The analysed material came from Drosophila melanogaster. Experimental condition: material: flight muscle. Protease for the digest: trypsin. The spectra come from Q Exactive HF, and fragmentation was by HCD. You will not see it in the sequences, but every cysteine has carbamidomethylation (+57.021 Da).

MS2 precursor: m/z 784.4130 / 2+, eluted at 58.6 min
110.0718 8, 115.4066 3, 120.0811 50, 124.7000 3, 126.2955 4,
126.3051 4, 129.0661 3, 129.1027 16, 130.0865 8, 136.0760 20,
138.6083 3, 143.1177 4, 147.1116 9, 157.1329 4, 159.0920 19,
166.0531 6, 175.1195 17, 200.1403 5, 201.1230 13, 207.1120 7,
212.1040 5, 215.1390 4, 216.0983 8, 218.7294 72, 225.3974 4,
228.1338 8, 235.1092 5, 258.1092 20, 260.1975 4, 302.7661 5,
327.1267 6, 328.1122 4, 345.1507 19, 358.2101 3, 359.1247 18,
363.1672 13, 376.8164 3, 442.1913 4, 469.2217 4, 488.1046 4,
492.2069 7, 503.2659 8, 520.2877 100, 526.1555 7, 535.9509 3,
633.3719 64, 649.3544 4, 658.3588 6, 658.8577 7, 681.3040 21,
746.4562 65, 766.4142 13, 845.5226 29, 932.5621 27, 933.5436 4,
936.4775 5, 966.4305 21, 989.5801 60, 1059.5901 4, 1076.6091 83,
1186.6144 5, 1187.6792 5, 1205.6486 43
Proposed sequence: FSQESGSVILPTFR (firm)
Monoisotopic mass: 1566.8042 Da; Bond coverage: 10 of 13; Protein's organism: Drosophila melanogaster; Order not fixed by the main ion series: F1-S2, P11-F13
Labelled peaks: y4 (520.29) | y10 (1076.61) | y6 (746.46) | y5 (633.37) | y9 (989.58) | immonium F (120.08) | y11 (1205.65) | y7 (845.52) | y8 (932.56) | internal-QE (258.11) | b3-H2O (345.15) | y1 (175.12) | b3 (363.17) | internal-SQ (216.10) | y4-NH3 (503.27) | y12-H2O^2 iso1 (658.86) | a2 (207.11) | b4 (492.21) | y12-H2O^2 (658.36) | b2 (235.11) | y10-NH3 (1059.59)